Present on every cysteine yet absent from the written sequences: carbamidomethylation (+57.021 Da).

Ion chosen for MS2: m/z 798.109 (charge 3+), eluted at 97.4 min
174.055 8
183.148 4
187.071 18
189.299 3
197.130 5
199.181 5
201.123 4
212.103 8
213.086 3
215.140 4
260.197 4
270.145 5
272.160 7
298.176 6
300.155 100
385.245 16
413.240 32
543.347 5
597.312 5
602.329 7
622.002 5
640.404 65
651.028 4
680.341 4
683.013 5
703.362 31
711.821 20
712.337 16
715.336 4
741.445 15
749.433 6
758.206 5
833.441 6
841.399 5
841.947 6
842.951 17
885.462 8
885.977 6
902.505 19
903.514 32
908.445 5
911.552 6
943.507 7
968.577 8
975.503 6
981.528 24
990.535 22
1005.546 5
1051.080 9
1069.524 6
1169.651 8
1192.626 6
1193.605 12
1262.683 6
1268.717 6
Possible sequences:
#1 GELIPISPSTEVGGSGIGTPPSVLK (0.90)
Mods: none | Monoisotopic mass: 2391.2897 Da | Protein: Myb-related protein B (MYBL2, P10244) | Position in protein: 387-411 | Neutral mass: 2391.305 Da
Peak assignments:
174.055 8 unknown
183.148 4 unknown
187.071 18 b2
189.299 3 unknown
197.130 5 unknown
199.181 5 unknown
201.123 4 IS internal
212.103 8 unknown
213.086 3 unknown
215.140 4 y4-NH3(2+)
260.197 4 y2
270.145 5 unknown
272.160 7 a3
298.176 6 PIS internal
300.155 100 b3
385.245 16 a4
413.240 32 b4
543.347 5 y5
597.312 5 unknown
602.329 7 unknown
622.002 5 unknown
640.404 65 y6
651.028 4 unknown
680.341 4 unknown
683.013 5 unknown
703.362 31 unknown
711.821 20 unknown
712.337 16 unknown
715.336 4 unknown
741.445 15 y7
749.433 6 unknown
758.206 5 unknown
833.441 6 y18-NH3(2+)
841.399 5 unknown
841.947 6 y18(2+)
842.951 17 unknown
885.462 8 y19(2+)
885.977 6 unknown
902.505 19 unknown
903.514 32 unknown
908.445 5 unknown
911.552 6 y9
943.507 7 unknown
968.577 8 y10
975.503 6 unknown
981.528 24 y21-H2O(2+)
990.535 22 y21(2+)
1005.546 5 unknown
1051.080 9 unknown
1069.524 6 unknown
1169.651 8 y13
1192.626 6 unknown
1193.605 12 unknown
1262.683 6 unknown
1268.717 6 y14

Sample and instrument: The sample originates from Homo sapiens. Sample conditions: strain: U2OS; treatment: hydroxyurea; time: 2 h; extract: His10-SUMO-2 conjugate purification (denaturing). Proteins were subjected to digestion with trypsin. The fragments were produced by HCD.